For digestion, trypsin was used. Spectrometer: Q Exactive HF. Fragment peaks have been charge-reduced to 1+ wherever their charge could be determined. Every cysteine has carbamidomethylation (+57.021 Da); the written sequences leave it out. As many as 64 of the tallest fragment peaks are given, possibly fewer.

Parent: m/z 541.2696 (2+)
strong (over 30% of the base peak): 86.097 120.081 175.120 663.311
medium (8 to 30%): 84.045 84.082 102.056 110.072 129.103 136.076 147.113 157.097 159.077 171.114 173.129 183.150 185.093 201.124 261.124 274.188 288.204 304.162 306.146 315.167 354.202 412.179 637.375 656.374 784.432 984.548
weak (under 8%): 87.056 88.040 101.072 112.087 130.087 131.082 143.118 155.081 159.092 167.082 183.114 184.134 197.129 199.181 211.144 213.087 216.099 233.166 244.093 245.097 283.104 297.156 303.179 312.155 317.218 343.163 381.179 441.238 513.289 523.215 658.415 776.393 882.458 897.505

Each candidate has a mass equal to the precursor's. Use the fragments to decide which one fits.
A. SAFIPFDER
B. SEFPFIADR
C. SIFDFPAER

Candidate A. Looking at matched b and y ions, we get 6 for A, 1 for B and 3 for C.

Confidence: 0.99
What each peak is: 84.05 -> immonium E-H2O, 86.10 -> immonium L/I, 88.04 -> immonium D, 102.06 -> immonium E, 112.09 -> immonium R-NH3, 120.08 -> immonium F, 131.08 -> a(2), 159.08 -> b(2), 175.12 -> y(1), 183.15 -> int IP-CO, 211.14 -> int IP, 304.16 -> y(2), 306.15 -> b(3), 663.31 -> y(5), 776.39 -> y(6)